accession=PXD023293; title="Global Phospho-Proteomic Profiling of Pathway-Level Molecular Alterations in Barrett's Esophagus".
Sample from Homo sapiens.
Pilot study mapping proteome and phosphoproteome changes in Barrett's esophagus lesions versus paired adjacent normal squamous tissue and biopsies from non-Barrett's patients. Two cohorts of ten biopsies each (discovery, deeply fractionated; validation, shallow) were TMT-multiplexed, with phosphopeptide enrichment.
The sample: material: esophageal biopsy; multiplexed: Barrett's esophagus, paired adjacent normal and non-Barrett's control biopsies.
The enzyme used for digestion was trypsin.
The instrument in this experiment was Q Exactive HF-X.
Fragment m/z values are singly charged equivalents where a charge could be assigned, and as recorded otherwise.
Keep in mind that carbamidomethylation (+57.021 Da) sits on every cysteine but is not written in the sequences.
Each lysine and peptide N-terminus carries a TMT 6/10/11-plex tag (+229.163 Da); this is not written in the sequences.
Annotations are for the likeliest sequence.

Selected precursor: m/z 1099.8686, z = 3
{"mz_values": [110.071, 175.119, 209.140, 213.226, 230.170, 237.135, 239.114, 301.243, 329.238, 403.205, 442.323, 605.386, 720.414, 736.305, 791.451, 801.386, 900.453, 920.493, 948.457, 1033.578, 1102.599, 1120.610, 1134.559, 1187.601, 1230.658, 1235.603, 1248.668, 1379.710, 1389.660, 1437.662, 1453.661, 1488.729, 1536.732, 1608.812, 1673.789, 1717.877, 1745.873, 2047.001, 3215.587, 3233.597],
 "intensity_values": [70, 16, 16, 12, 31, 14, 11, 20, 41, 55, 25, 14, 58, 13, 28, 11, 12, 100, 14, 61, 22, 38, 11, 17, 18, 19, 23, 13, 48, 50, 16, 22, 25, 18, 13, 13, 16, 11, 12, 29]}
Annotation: 175.119 [y1+ +R], 403.205 [y3+ +NN], 736.305 [y6+ +SMD], 948.457 [y8+ +VL], 1134.559 [y10+ +SV], 1235.603 [y11+ +T], 1437.662 [y13+ +SD], 1536.732 [y14+ +V], 1673.789 [y15+ +H], 329.238 [b1+ +V], 442.323 [b2+ +L], 605.386 [b3+ +Y], 720.414 [b4+ +D], 791.451 [b5+ +A], 920.493 [b6+ +E], 1033.578 [b7+ +L], 1120.610 [b8+ +S], 1248.668 [b9+ +Q], 1102.599 [b8-H2O+], 1230.658 [b9-H2O+], 301.243 [a1+], 209.140 [internal-HV-CO], 237.135 [internal-HV], 239.114 [internal-TH], 110.071 [imm(H)], 230.170 [whole tag]
Putative peptide: VLYDAELSQM[+15.9949]QTHVSDTSVVLSMDNNR, probable, 95%
Modified residues: oxidation on M10
Precursor error: -0.5 ppm
Explained intensity: 76%
Cleavages seen: 18 of 26
Source protein: Keratin, type II cytoskeletal 4 (KRT4, P19013)
Location: 274-300
Organism: Homo sapiens
Residues the ladder does not order: M10-T12, S15-D16, S18-V19, V20-L21, S22-D24